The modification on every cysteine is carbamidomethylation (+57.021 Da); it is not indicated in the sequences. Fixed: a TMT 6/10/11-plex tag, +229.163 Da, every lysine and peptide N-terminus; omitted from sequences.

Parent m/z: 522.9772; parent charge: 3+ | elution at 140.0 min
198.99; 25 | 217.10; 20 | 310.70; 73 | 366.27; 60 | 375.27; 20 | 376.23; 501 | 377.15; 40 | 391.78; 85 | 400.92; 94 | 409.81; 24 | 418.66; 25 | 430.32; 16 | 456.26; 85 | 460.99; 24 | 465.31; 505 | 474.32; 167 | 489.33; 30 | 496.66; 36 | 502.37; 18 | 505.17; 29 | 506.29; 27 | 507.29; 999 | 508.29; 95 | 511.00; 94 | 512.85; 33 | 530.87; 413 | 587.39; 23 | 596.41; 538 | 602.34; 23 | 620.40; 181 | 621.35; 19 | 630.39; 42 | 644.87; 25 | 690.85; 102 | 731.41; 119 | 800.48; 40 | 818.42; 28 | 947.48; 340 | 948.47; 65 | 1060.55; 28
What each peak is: 310.70 [y3++], 375.27 [y4++], 376.23 [y1], 377.15 [y1 M+1], 400.92 [b6-H2O++], 418.66 [y5++], 430.32 [b2], 465.31 [b7-H2O++], 474.32 [b7++], 507.29 [y2], 508.29 [y2 M+1], 530.87 [b8++], 587.39 [b9-H2O++], 596.41 [b9++], 620.40 [y3], 621.35 [y3 M+1], 630.39 [b4], 731.41 [b5], 800.48 [b6-H2O], 818.42 [b6], 947.48 [b7], 948.47 [b7 M+1], 1060.55 [b8]
Hits: {"ISSLTSEIMK": 0.99}
Modifications: only the fixed ones; Elemental formula: C63[13C]8H125N13[15N]2O21S; Protein: HAUS augmin-like complex subunit 3 (HAUS3, Q68CZ6); Protein's organism: Homo sapiens; Residues whose order the peaks leave open: I1-S2, S3-L4

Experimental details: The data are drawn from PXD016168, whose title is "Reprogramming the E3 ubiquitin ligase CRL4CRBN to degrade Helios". The sample comes from Homo sapiens. Conditions of this sample: run type: fraction series; strain: Jurkat; material: cells; health: T-cell acute lymphoblastic leukemia cell line; time: 4 hours; tmt channels: vehicle (DMSO) x3, ALV1 1 µM, ALV2 1 µM; fraction: 6. The proteins were cleaved with trypsin. Precursors were fragmented using CID; instrument: Orbitrap Fusion Lumos. Fragment tolerance: 0.5 m/z.